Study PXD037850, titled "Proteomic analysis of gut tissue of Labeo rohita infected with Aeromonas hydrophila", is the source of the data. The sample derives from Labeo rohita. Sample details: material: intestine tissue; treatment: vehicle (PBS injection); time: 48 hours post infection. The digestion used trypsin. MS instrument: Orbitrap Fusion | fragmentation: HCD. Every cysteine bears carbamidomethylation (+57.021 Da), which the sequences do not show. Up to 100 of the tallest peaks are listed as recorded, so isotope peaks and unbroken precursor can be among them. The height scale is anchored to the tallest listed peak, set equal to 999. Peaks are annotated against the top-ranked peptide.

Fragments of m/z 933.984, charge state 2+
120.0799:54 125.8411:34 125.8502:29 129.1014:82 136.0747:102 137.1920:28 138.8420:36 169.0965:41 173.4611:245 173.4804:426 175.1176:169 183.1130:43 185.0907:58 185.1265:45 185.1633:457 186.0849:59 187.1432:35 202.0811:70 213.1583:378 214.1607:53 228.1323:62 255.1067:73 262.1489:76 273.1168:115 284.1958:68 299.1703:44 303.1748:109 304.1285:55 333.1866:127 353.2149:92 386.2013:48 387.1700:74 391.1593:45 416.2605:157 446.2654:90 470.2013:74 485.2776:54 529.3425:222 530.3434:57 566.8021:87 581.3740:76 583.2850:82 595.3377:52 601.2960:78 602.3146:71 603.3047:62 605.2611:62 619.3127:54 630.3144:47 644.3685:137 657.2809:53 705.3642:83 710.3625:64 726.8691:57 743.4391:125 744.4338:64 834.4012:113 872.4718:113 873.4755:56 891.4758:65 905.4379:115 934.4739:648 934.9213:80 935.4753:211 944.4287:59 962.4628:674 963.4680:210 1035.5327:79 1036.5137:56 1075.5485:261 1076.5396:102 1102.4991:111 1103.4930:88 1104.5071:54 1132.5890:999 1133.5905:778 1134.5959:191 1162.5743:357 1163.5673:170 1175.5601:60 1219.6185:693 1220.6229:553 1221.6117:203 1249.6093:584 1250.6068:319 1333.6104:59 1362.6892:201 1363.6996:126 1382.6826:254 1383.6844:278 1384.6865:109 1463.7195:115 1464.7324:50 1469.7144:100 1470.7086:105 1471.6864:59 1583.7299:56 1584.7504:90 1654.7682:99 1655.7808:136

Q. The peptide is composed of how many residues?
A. The peptide is 16 residues long.

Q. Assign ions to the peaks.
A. y1 +R = 175.1176, y2 +Q = 303.1748, y3 +I = 416.2605, y4 +I = 529.3425, y5 +D = 644.3685, y6 +V = 743.4391, y7 +E = 872.4718, y8 +Y = 1035.5327, y9 +P = 1132.5890, y9 2+ = 566.8021, y10 +S = 1219.6185, y11 +Y = 1382.6826, y12 +S = 1469.7144, y14 +AN = 1654.7682, b2 +VI = 213.1583, b3 +A = 284.1958, b5 +NS = 485.2776, b6-H2O = 630.3144, a2 = 185.1633, ANS-H2O internal = 255.1067, ANS internal = 273.1168, IAN internal = 299.1703, IANS internal = 386.2013, immonium Y = 136.0747, b2 isotope = 214.1607, y4 isotope = 530.3434, y7 isotope = 873.4755, y9 isotope = 1133.5905, y9 2nd isotope = 1134.5959, y10 isotope = 1220.6229, y11 isotope = 1383.6844, y11 2nd isotope = 1384.6865, y12 isotope = 1470.7086, y14 isotope = 1655.7808

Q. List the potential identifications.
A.
1. VIANSYSPYEVDIIQR	very high, 99%

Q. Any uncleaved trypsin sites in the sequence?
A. None present.

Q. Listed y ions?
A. y1, y2, y3, y4, y5, y6, y7, y8, y9, y10, y11, y12 and y14.

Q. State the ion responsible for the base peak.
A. Identity of m/z 1132.5890: y9 - the last 9 residues (PYEVDIIQR), charge 1+.